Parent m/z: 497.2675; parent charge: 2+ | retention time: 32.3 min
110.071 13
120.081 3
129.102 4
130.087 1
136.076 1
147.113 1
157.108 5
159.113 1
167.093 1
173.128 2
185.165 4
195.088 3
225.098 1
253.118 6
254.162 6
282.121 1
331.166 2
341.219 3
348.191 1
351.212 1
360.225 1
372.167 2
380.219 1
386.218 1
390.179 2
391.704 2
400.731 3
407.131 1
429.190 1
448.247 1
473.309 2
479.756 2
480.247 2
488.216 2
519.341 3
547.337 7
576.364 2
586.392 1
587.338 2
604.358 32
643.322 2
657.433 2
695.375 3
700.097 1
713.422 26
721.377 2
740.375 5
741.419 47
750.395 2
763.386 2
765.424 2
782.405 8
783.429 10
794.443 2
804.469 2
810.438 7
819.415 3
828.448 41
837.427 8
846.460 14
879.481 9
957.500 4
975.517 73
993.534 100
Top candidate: RPPPVGHSF (prob. 99%)
Modifications: none; Elemental formula: C46H68N14O11; Calculated monoisotopic mass: 992.5192 Da; Error: +1.3 ppm; Bond coverage: 7 of 8; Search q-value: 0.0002; Protein: Histone-lysine N-methyltransferase 2C (KMT2C, Q8NEZ4); Protein's organism: Homo sapiens; Measured neutral mass: 992.520 Da
Annotation:
imm H	110.071
imm F	120.081
y2+	253.118
b2+	254.162
internal-GHS	282.121
b3+	351.212
y3-H2O+	372.167
y3+	390.179
y4-H2O+	429.190
a5+	519.341
b5+	547.337
a6+	576.364
b6-NH3+	587.338
b6+	604.358
y6+	643.322
a7+	713.422
y7+	740.375
b7+	741.419
b8-H2O+	810.438
y8-H2O+	819.415
b8+	828.448
y8+	837.427
precursor+	993.534

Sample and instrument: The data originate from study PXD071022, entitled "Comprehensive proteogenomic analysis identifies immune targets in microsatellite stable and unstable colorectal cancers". The analysed material came from Homo sapiens. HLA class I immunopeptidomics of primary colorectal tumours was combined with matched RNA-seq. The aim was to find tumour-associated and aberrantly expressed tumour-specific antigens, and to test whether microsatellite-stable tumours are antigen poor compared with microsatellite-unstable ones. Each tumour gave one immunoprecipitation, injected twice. Recorded for this sample: material: primary tumor tissue (colon); clinical group: colorectal adenocarcinoma; extract: HLA class I peptides (W6/32 immunoprecipitation). The peptides were analyzed without enzymatic digestion. The peptides were measured on Orbitrap Ascend.